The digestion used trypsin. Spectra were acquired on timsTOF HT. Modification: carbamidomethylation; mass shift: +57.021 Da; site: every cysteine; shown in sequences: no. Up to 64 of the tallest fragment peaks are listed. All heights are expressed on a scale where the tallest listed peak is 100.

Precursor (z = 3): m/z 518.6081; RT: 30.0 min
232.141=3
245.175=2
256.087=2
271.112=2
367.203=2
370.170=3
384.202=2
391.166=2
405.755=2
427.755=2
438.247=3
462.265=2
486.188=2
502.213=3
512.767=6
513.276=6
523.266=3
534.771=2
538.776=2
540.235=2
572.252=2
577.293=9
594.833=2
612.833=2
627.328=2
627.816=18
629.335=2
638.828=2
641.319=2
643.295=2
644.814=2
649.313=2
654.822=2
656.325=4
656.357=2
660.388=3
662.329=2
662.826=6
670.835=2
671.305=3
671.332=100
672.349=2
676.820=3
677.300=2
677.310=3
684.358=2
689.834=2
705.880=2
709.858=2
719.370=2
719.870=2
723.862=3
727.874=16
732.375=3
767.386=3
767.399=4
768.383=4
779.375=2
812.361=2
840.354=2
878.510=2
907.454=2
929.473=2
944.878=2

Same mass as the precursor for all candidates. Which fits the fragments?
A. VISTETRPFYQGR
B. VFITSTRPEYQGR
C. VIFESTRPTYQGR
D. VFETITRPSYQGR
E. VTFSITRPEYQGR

A: VISTETRPFYQGR. Count the b and y ions that match: 8 for A, 3 for B, 4 for C, 3 for D and 3 for E.

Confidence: secure, 99%
Fragment assignments: [(232.141, "y2"), (523.266, "y4"), (767.386, "y6"), (512.767, "y8++"), (577.293, "y9++"), (627.816, "y10++"), (671.332, "y11++"), (727.874, "y12++"), (662.329, "y11-H2O++")]